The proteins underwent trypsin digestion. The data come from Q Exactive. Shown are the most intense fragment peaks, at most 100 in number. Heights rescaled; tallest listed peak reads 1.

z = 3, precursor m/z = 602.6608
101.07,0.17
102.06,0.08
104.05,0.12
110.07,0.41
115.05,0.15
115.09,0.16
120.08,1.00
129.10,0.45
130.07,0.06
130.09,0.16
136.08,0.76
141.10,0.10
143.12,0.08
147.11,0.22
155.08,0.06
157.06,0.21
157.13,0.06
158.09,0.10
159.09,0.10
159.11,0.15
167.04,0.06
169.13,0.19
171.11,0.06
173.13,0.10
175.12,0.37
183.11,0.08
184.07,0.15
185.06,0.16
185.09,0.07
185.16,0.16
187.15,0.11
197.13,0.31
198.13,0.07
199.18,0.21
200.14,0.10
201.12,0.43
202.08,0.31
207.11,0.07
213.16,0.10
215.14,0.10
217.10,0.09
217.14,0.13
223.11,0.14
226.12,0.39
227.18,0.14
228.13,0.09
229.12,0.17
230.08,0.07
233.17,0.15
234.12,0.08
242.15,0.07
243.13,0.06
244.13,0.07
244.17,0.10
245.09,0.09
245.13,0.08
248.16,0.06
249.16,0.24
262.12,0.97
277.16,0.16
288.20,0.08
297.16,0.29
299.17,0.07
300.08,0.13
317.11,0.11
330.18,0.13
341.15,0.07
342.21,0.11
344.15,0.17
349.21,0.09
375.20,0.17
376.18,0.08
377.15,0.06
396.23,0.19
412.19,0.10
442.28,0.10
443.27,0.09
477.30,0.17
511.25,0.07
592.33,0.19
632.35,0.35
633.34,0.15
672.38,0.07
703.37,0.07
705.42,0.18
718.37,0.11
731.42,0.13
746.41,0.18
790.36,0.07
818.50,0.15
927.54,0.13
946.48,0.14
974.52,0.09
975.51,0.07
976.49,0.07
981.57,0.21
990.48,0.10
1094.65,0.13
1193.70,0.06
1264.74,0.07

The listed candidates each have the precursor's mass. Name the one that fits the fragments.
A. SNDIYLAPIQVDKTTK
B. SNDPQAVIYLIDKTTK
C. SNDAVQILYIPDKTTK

Option: B; peptide: SNDPQAVIYLIDKTTK.

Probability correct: 0.99
Interpreted peaks:
- Imm-Q, 101.07
- y1-H2O, 129.10
- y1-NH3, 130.09
- Imm-Y, 136.08
- y1, 147.11
- b2-H2O, 184.07
- b2-NH3, 185.06
- b2, 202.08
- y2, 248.16
- int PQA, 297.16
- int QAV, 299.17
- b3-NH3, 300.08
- b3, 317.11
- int DPQ, 341.15
- int LID, 342.21
- y3, 349.21
- int PQAV, 396.23
- int DPQA, 412.19
- y4, 477.30
- y5, 592.33
- int PQAVIY, 672.38
- y6, 705.42
- y7, 818.50
- y8, 981.57
- y9, 1094.65
- y10, 1193.70